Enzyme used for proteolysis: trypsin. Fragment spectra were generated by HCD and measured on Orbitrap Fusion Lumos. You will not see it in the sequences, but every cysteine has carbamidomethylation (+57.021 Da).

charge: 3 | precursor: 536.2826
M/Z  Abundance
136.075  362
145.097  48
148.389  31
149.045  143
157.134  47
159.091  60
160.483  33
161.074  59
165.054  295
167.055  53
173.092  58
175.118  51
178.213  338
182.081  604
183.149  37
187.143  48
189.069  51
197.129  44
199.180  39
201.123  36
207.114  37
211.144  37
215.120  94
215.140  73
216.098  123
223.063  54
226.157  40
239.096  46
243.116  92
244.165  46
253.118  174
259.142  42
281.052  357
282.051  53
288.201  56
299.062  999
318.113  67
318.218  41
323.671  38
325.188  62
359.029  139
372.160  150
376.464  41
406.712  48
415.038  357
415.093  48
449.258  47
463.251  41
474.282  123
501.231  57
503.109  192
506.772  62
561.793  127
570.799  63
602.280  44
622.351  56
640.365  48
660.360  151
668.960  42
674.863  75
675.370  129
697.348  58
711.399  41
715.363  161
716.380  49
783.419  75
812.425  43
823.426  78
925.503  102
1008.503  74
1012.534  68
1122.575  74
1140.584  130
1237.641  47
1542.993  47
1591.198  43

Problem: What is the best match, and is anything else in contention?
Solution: LTK(gg)EEPLSQITAY
Probability correct: 99%

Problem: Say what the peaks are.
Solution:
m/z 182.081: y(1) +Y
m/z 253.118: y(2) +A
m/z 215.140: b(2) +LT
m/z 715.363: b(5) +K(gg)EE
m/z 812.425: b(6) +P
m/z 406.712: b(6)²⁺
m/z 925.503: b(7) +L
m/z 463.251: b(7)²⁺
m/z 1012.534: b(8) +S
m/z 506.772: b(8)²⁺
m/z 1140.584: b(9) +Q
m/z 570.799: b(9)²⁺
m/z 197.129: b(2)-H2O
m/z 697.348: b(5)-H2O
m/z 1122.575: b(9)-H2O
m/z 561.793: b(9)-H2O²⁺
m/z 187.143: a(2)
m/z 501.231: K(gg)EE internal
m/z 602.280: TK(gg)EE internal
m/z 640.365: PLSQIT internal
m/z 136.075: imm Y

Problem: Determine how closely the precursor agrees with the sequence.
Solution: Taking 536.2823 as the calculated m/z, the error equals +0.6 ppm.

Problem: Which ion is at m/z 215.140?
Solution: m/z 215.140 is due to b(2), that is, the first 2 residues (LT), charge 1+.